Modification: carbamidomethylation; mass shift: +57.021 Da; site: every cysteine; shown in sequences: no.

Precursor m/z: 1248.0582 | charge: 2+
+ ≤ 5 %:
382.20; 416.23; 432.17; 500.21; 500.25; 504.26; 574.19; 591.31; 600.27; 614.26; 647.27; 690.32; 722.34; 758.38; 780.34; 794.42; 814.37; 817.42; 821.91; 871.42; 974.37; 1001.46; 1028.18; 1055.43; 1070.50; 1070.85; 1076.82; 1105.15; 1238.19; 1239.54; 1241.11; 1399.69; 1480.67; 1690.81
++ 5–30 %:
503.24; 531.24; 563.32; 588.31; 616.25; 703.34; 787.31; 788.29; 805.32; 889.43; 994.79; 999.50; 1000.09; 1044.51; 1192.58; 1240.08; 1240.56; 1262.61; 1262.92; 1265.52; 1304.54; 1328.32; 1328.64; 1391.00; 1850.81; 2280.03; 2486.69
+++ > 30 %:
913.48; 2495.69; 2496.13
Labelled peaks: 588.31: y5; 703.34: y6; 913.48: y8; 1044.51: y9; 1480.67: y12; 1690.81: y14; 1850.81: y15; 2280.03: y19; 432.17: b4; 531.24: b5; 805.32: b7; 1304.54: b11; 787.31: b7-H2O; 788.29: b7-NH3; 1239.54: parent-NH3^2
Ranking:
* TNTN(deam)VNCPIECFMPLDVQADR (confidence 75%)
* TN(deam)TNVNCPIECFMPLDVQADR (confidence 25%)
Positional isomers that this scan does not fully resolve.
Protein: Fibronectin (FN1, P02751)
Location: 2452-2472
Precursor neutral mass: 2494.102 Da

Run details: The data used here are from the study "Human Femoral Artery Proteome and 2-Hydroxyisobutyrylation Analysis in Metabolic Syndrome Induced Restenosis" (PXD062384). The sample originates from Homo sapiens. Digestion protease: trypsin. These spectra were measured on timsTOF Pro. These are deconvoluted peaks, so an ion of higher charge, the precursor included, can appear at its 1+ m/z.